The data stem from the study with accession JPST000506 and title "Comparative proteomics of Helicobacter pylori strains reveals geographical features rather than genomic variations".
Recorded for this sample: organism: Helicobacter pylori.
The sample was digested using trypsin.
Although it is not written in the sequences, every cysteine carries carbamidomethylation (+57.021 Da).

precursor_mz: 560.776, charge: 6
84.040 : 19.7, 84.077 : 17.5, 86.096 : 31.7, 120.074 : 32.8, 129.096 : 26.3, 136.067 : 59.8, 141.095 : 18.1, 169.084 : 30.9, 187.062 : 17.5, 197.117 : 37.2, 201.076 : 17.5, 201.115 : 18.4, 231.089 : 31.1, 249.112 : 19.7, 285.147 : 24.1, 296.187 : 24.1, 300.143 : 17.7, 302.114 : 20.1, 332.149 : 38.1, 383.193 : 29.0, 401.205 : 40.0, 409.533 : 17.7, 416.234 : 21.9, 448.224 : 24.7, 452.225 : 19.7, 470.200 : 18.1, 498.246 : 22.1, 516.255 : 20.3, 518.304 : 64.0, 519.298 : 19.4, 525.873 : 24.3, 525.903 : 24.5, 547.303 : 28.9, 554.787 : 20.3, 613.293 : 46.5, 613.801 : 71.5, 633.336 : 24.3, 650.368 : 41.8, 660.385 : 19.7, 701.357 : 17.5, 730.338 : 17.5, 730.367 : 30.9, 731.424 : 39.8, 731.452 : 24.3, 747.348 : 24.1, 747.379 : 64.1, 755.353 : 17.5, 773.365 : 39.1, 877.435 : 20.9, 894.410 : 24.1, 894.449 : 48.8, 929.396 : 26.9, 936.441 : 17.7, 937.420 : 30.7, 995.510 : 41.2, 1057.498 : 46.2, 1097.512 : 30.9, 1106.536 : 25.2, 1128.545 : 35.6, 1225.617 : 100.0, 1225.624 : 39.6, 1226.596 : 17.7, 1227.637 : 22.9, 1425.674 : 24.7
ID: LKEDAESYLGESVTEAVITVPAYFNDSQRK
Match confidence: 90%
Mods: none
Theoretical neutral mass: 3358.6569 Da
Explained intensity: 33%
Backbone bonds with an ion: 10 of 29
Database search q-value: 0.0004
Protein match: Chaperone protein DnaK (dnaK, P55994)
Order not shown by the fragments: L1-S7, L9-G10, E11-V20, S27-K30
Annotation: 518.304 (y4), 633.336 (y5), 747.379 (y6), 894.449 (y7), 1057.498 (y8), 1128.545 (y9), 1225.617 (y10), 613.293 (y10++), 773.365 (b7), 936.441 (b8), 1106.536 (b10), 730.338 (y6-NH3), 755.353 (b7-H2O), 516.255 (b9-H2O++), 401.205 (internal-VTEA), 86.096 (imm L/I)